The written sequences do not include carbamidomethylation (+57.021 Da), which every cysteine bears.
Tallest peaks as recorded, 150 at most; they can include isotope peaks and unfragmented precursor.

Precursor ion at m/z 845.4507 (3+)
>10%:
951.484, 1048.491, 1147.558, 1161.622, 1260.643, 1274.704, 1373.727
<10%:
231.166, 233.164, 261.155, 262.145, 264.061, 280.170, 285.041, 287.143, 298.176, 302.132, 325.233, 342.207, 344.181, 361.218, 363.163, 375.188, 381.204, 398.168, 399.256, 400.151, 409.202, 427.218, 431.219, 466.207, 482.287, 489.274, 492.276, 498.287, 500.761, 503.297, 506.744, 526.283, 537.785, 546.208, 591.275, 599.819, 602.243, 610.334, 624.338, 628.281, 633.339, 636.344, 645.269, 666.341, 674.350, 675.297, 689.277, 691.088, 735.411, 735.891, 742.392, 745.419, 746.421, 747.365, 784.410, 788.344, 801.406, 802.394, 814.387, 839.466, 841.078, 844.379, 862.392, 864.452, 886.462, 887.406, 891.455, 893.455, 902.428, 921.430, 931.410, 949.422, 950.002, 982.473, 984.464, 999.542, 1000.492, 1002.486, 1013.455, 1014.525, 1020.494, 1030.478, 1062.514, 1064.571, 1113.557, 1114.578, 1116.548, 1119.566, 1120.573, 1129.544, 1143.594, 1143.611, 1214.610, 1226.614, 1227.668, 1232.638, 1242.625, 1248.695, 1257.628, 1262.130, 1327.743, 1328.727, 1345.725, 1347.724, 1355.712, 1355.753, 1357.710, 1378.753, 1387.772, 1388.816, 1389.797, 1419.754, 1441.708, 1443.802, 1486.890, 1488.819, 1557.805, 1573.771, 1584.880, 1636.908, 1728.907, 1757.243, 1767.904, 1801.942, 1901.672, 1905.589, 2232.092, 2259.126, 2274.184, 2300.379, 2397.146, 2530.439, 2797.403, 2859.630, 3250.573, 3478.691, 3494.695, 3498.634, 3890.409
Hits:
  FLNKEDDSVVLIPLSEVFQVSR, 0.99
Modified residues: none | Theoretical neutral mass: 2533.3428 Da | Mass error: -4.9 ppm | Source protein: Ecto-ADP-ribosyltransferase 3 (Art3, Q8R2G4) | Precursor neutral mass: 2533.330 Da
Fragment annotation: {"233.16": "a2", "298.18": "internal PLS", "302.13": "internal DSV", "361.22": "y3", "399.26": "internal SVVL", "427.22": "internal PLSE", "466.21": "b8-H2O(2+)", "489.27": "y4", "503.30": "b4", "526.28": "internal PLSEV", "636.34": "y5", "735.41": "y6", "735.89": "b13(2+)", "747.37": "b6", "862.39": "b7", "864.45": "y7", "921.43": "a8", "931.41": "b8-H2O", "949.42": "b8", "950.00": "b17(2+)", "951.48": "y8", "1020.49": "a9", "1030.48": "b9-H2O", "1048.49": "b9", "1064.57": "y9", "1119.57": "a10", "1129.54": "b10-H2O", "1143.61": "y10-H2O", "1147.56": "b10", "1161.62": "y10", "1242.63": "b11-H2O", "1260.64": "b11", "1274.70": "y11", "1345.73": "a12", "1355.71": "b12-H2O", "1373.73": "b12", "2274.18": "y20"}

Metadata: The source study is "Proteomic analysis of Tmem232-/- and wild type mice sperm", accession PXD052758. This sample is of Mus musculus origin. Sample conditions: material: sperm from caudal epididymis; time: 8 weeks old; multiplexed genotypes: Tmem232 knockout and wild type. Digested with trypsin. Spectra from timsTOF Pro. Where isotope peaks gave a fragment's charge, it was converted to its singly charged m/z.